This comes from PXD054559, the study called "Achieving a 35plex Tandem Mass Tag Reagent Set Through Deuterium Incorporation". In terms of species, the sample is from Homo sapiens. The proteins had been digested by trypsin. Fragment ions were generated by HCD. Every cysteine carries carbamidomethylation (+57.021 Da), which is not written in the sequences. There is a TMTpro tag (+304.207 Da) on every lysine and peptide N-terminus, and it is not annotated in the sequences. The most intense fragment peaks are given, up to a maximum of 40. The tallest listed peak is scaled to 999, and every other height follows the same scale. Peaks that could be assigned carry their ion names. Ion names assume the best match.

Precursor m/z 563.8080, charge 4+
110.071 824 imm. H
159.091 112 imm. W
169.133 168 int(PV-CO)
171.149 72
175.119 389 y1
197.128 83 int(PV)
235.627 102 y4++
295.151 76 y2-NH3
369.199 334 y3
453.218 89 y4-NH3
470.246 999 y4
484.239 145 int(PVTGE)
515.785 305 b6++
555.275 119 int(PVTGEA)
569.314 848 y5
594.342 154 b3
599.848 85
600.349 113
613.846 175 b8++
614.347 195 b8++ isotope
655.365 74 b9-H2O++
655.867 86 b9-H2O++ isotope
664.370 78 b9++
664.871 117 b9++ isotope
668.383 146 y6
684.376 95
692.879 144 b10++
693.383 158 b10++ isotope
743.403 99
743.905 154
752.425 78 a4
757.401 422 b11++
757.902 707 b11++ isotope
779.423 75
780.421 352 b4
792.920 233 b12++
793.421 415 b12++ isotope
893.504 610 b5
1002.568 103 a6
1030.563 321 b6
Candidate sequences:
1. STTWLHPVTGEAVVTGHR (confidence 99%)
Elemental formula: C94[13C]7H159N27[15N]2O29
Calculated mass: 2251.2034 Da
Mass error: -0.2 ppm
Intensity explained: 93%
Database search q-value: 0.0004
From protein: Pleckstrin homology domain-containing family A member 5 (PLEKHA5, Q9HAU0)
Position in protein: 35-52
Neutral mass: 2251.203 Da